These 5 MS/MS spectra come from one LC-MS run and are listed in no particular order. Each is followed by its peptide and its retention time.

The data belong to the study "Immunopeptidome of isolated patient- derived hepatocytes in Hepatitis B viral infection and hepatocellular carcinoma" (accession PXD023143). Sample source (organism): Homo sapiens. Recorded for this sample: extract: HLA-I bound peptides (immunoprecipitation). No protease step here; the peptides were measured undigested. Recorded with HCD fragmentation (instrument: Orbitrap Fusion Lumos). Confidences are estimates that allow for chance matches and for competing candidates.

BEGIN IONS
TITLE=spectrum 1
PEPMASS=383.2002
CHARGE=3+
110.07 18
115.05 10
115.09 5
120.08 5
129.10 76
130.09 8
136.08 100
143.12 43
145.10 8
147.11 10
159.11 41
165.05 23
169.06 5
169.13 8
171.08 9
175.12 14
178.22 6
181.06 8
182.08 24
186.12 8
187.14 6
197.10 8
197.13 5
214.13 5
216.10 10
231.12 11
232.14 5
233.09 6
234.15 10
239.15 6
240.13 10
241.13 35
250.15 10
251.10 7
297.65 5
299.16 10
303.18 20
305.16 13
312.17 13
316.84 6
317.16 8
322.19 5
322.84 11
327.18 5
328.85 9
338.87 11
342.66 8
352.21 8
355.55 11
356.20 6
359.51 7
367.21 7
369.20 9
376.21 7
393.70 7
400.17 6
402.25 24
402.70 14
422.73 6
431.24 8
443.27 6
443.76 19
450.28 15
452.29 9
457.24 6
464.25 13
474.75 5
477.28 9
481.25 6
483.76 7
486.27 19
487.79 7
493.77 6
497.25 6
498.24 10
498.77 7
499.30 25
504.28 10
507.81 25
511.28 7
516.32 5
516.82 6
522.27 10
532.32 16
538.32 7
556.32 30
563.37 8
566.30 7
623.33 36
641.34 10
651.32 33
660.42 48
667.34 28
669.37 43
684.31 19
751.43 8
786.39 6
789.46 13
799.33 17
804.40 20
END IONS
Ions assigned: 182.08 -> y1 +Y, 566.30 -> y4 +RLD, 667.34 -> y5 +T, 804.40 -> y6 +H, 402.70 -> y6^2, 216.10 -> b2 +SQ, 481.25 -> b4 +KH, 241.13 -> b4^2, 483.76 -> b8^2, 786.39 -> y6-H2O, 393.70 -> y6-H2O^2, 522.27 -> y8-NH3^2, 474.75 -> b8-H2O^2, 486.27 -> int TRLD, 110.07 -> imm. H, 136.08 -> imm. Y
Likeliest peptide: SQKHTRLDY 0.99
Further peaks fit a co-eluting peptide: SVYDGEEHGR (3+), giving 175.12 -> y1, 232.14 -> y2, 369.20 -> y3, 498.24 -> y4, 684.31 -> y6, 799.33 -> y7
tR = 26.8 min

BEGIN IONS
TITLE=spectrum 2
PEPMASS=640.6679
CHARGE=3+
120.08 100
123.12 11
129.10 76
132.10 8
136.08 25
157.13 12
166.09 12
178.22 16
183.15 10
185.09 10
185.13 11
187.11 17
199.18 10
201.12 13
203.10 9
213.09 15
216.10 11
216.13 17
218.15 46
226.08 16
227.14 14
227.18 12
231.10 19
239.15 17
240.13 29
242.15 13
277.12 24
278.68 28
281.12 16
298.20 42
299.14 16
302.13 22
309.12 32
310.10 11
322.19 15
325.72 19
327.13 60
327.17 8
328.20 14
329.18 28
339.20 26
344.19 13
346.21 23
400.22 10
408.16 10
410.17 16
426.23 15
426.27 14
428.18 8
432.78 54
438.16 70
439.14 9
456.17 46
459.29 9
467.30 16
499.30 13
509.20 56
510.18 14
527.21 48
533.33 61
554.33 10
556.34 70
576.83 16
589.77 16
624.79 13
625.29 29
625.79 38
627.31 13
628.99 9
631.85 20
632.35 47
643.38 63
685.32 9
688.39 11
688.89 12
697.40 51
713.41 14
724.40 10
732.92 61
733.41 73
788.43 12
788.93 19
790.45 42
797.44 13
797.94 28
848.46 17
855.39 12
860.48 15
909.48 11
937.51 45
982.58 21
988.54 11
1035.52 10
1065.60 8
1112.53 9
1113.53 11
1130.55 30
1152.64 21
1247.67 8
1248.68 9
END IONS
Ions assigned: 218.15 -> y2 +KA, 346.21 -> y3 +Q, 459.29 -> y4 +L, 556.34 -> y5 +P, 278.68 -> y5^2, 643.38 -> y6 +S, 322.19 -> y6^2, 790.45 -> y7 +F, 937.51 -> y8 +F, 1065.60 -> y9 +K, 1152.64 -> y10 +S, 576.83 -> y10^2, 697.40 -> y12^2 +LQ, 732.92 -> y13^2 +A, 797.44 -> y14^2 +E, 226.08 -> b2 +[Gln->pyro-Glu]-QN, 327.13 -> b3 +T, 456.17 -> b4 +E, 527.21 -> b5 +A, 855.39 -> b8 +LQS, 1130.55 -> b10 +KF, 201.12 -> y2-NH3, 328.20 -> y3-H2O, 329.18 -> y3-NH3, 631.85 -> y11-H2O^2, 688.39 -> y12-H2O^2, 724.40 -> y13-NH3^2, 788.43 -> y14-H2O^2, 309.12 -> b3-H2O, 310.10 -> b3-NH3, 438.16 -> b4-H2O, 439.14 -> b4-NH3, 509.20 -> b5-H2O, 510.18 -> b5-NH3, 1112.53 -> b10-H2O, 299.14 -> a3, 428.18 -> a4, 157.13 -> int AL-CO, 185.09 -> int SP, 185.13 -> int AL, 203.10 -> int TE-CO, 213.09 -> int TE-H2O, 216.10 -> int NT, 216.13 -> int SK, 231.10 -> int TE, 242.15 -> int LQ, 302.13 -> int TEA, 339.20 -> int PLQ, 344.19 -> int QSK, 400.22 -> int ALQS, 426.23 -> int SPLQ, 467.30 -> int PLQK, 120.08 -> imm. F, 688.89 -> y12-H2O^2 isotope, 733.41 -> y13^2 isotope, 788.93 -> y14-H2O^2 isotope, 1113.53 -> b10-H2O isotope
Likeliest peptide: [Gln->pyro-Glu]-QNTEALQSKFFSPLQKA 0.99
tR = 79.3 min

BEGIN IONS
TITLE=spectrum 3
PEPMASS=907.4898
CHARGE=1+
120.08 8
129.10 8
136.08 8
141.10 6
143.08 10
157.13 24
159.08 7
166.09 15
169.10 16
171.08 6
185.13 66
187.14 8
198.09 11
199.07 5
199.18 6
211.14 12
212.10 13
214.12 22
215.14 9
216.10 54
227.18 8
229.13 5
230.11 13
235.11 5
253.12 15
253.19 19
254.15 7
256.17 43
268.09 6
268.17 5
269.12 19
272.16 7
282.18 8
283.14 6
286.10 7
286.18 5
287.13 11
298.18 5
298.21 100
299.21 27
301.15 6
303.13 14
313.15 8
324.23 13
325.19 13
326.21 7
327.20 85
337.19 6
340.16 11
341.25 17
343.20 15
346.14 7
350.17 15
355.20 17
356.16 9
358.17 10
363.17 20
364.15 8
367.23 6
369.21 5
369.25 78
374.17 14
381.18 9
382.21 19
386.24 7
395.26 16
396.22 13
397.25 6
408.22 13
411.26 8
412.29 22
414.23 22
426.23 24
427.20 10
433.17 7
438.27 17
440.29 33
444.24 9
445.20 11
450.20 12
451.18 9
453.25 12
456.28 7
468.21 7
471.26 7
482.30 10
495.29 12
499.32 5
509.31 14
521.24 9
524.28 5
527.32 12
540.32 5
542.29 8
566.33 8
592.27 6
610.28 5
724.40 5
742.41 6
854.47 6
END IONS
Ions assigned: 166.09 -> y1 +F, 253.12 -> y2 +S, 381.18 -> y3 +Q, 468.21 -> y4 +S, 610.28 -> y6 +AA, 185.13 -> b2 +AL, 298.21 -> b3 +I, 369.25 -> b4 +A, 440.29 -> b5 +A, 527.32 -> b6 +S, 742.41 -> b8 +QS, 235.11 -> y2-H2O, 363.17 -> y3-H2O, 450.20 -> y4-H2O, 451.18 -> y4-NH3, 521.24 -> y5-H2O, 592.27 -> y6-H2O, 509.31 -> b6-H2O, 724.40 -> b8-H2O, 157.13 -> a2, 341.25 -> a4, 412.29 -> a5, 499.32 -> a6, 212.10 -> int AAS-H2O, 230.11 -> int AAS, 256.17 -> int IAA, 269.12 -> int ASQ-H2O, 287.13 -> int ASQ, 303.13 -> int SQS, 343.20 -> int IAAS, 358.17 -> int AASQ, 374.17 -> int ASQS, 120.08 -> imm. F
Likeliest peptide: ALIAASQSF 0.99
tR = 69.7 min

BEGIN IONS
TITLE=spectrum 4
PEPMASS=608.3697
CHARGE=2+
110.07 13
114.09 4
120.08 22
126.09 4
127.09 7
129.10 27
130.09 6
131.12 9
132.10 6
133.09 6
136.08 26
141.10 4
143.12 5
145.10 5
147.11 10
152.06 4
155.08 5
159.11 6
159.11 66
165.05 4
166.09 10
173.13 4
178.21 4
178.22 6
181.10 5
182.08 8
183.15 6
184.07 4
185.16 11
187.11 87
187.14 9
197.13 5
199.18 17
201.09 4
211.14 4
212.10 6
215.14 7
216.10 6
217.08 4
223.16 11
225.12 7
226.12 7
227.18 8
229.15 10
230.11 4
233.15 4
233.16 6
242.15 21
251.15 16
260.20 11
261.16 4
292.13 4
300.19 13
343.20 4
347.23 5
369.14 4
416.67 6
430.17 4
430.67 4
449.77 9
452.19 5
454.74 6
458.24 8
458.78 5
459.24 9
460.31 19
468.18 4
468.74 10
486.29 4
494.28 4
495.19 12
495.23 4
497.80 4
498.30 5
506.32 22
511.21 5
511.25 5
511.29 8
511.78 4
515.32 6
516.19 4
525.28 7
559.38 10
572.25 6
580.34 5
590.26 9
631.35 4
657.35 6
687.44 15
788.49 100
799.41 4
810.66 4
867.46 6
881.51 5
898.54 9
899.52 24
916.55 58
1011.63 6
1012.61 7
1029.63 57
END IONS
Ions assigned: 147.11 -> y1 +K, 260.20 -> y2 +L, 460.31 -> y4 +SL, 559.38 -> y5 +V, 687.44 -> y6 +Q, 788.49 -> y7 +T, 916.55 -> y8 +Q, 458.78 -> y8^2, 1029.63 -> y9 +L, 515.32 -> y9^2, 187.11 -> b2 +SV, 300.19 -> b3 +L, 657.35 -> b6 +QTQ, 129.10 -> y1-H2O, 130.09 -> y1-NH3, 898.54 -> y8-H2O, 899.52 -> y8-NH3, 449.77 -> y8-H2O^2, 1011.63 -> y9-H2O, 1012.61 -> y9-NH3, 506.32 -> y9-H2O^2, 511.29 -> b5-H2O, 159.11 -> a2, 199.18 -> int LL-CO, 212.10 -> int QT-H2O, 227.18 -> int LL, 230.11 -> int QT, 242.15 -> int LQ, 343.20 -> int LQT
Likeliest peptide: SVLQTQVSLLK 0.99
tR = 68.4 min

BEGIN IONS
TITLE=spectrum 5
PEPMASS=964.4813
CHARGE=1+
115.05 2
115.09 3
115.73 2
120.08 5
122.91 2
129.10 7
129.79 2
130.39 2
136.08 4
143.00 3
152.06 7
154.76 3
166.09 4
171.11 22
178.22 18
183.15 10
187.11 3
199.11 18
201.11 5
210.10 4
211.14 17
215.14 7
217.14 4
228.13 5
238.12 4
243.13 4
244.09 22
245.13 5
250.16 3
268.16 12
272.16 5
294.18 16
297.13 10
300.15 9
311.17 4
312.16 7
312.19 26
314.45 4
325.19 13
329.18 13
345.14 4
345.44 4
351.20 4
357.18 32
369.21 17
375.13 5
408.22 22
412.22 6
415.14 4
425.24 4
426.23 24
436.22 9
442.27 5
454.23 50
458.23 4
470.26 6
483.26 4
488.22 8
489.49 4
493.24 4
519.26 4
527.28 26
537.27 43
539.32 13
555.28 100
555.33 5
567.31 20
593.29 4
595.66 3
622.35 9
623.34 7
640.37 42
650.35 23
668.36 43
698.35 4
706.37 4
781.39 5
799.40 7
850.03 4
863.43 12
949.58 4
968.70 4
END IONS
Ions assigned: 166.09 -> y1 +F, 297.13 -> y2 +M, 863.43 -> y8, 199.11 -> b2 +TP, 312.19 -> b3 +L, 369.21 -> b4 +G, 426.23 -> b5 +G, 555.28 -> b6 +E, 668.36 -> b7 +I, 799.40 -> b8 +M, 351.20 -> b4-H2O, 408.22 -> b5-H2O, 537.27 -> b6-H2O, 650.35 -> b7-H2O, 781.39 -> b8-H2O, 171.11 -> a2, 527.28 -> a6, 640.37 -> a7, 115.05 -> int GG, 183.15 -> int PL-CO, 211.14 -> int PL, 215.14 -> int EI-CO, 217.14 -> int IM-CO, 228.13 -> int LGG, 243.13 -> int EI, 244.09 -> int GGE, 245.13 -> int IM, 268.16 -> int PLG, 300.15 -> int GEI, 325.19 -> int PLGG, 357.18 -> int LGGE, 454.23 -> int PLGGE, 567.31 -> int PLGGEI, 120.08 -> imm. F
Likeliest peptide: TPLGGEIMF 0.99
tR = 89.9 min